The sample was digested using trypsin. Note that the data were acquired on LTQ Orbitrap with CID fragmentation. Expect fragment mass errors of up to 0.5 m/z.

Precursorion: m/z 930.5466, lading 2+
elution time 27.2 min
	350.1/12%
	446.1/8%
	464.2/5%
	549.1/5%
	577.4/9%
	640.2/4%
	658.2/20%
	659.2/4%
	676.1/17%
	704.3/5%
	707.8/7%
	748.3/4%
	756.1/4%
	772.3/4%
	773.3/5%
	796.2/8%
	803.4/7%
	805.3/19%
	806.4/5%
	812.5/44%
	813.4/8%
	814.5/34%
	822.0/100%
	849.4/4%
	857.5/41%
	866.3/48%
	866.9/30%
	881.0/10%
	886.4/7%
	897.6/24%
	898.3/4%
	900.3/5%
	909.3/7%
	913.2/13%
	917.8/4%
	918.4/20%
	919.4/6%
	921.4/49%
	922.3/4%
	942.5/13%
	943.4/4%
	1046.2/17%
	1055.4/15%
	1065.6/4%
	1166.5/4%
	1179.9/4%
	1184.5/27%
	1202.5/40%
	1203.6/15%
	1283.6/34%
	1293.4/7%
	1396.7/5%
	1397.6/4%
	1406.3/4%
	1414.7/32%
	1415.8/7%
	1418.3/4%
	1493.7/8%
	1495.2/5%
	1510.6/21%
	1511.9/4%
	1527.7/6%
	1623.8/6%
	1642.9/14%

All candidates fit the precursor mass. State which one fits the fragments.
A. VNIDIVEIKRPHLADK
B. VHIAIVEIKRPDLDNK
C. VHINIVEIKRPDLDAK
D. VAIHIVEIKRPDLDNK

Candidate C.

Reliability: 99%
What each peak is: 822.0 b14++; 921.4 prec-H2O++; 812.5 y14++; 857.5 b15++; 1202.5 b10; 1283.6 y11; 814.5 y7; 1414.7 b12; 1184.5 y10; 1510.6 y13; 658.2 y6; 918.4 b8; 805.3 b7; 676.1 b6; 1203.6 b10 M+1; 1055.4 y9; 1642.9 b14; 942.5 y8; 350.1 b3; 881.0 y15++; 577.4 b5; 796.2 y7-H2O; 1493.7 y13-NH3; 1415.8 b12 M+1; 1623.8 y14; 919.4 b8 M+1; 1527.7 b13; 549.1 a5; 806.4 b7 M+1; 900.3 b8-H2O; 464.2 b4; 640.2 y6-H2O; 943.4 y8 M+1; 1166.5 y10-H2O